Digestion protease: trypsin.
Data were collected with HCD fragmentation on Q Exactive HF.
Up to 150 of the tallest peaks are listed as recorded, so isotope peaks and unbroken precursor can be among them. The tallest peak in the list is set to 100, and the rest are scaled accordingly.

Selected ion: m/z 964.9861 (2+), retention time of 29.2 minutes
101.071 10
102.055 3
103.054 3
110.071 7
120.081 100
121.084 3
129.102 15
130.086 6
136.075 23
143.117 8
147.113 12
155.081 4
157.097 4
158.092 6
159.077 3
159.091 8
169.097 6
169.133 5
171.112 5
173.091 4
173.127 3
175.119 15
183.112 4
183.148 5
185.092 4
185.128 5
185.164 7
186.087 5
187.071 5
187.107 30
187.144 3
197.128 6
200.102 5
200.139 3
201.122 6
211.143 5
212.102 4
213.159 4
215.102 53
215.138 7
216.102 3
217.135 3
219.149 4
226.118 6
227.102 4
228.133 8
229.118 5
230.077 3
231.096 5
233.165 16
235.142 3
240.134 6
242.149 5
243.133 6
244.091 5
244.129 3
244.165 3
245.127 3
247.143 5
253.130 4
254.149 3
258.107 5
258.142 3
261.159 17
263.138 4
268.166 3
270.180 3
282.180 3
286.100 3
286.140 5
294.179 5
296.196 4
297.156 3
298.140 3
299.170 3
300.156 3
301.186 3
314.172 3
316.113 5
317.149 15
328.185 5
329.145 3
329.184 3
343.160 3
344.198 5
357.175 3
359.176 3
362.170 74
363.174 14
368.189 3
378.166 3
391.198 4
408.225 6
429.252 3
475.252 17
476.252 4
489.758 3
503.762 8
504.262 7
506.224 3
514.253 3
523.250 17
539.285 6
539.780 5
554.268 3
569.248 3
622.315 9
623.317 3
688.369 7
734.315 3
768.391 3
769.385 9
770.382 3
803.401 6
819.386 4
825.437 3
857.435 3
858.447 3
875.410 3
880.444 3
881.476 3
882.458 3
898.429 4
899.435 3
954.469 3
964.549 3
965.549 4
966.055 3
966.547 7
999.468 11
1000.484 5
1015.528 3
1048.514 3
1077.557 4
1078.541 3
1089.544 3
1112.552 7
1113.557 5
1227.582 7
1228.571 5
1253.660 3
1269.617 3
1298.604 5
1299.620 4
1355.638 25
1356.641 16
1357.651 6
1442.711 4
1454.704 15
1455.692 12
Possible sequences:
  DVFIVGADITEFVDNFK - 99%
Mass error: +0.5 ppm
Backbone bonds with an ion: 15 of 16
Order not shown by the fragments: D1-V2
Peak labels: 102.06 imm(E), 120.08 imm(F), 121.08 imm(F) isotope, 129.10 y1-18, 130.09 y1-17, 147.11 y1, 157.10 internal VG, 159.08 internal AD-28, 185.16 internal IV-28, 187.07 internal AD, 187.11 a2, 187.14 internal IT-28, 197.13 internal IT-18, 201.12 internal DI-28, 213.16 internal IV, 215.10 b2, 215.14 internal IT, 219.15 internal VF-28, 228.13 internal VGA, 229.12 internal DI, 230.08 internal DN, 231.10 internal TE, 233.17 internal FI-28, 244.09 internal GAD, 247.14 internal VF, 261.16 internal FI, 270.18 internal IVG, 294.18 y2, 300.16 internal ADI, 329.15 internal VDN, 343.16 internal VGAD, 357.18 internal GADI, 362.17 b3, 363.17 b3 isotope, 378.17 internal TEF, 391.20 y3-17, 408.23 y3, 475.25 b4, 476.25 b4 isotope, 506.22 y4-17, 523.25 y4, 622.32 y5, 623.32 y5 isotope, 769.39 y6, 770.38 y6 isotope, 898.43 y7, 899.44 y7 isotope, 999.47 y8, 1112.55 y9, 1113.56 y9 isotope, 1227.58 y10, 1298.60 y11, 1355.64 y12, 1356.64 y12 isotope, 1357.65 y12 2nd isotope, 1454.70 y13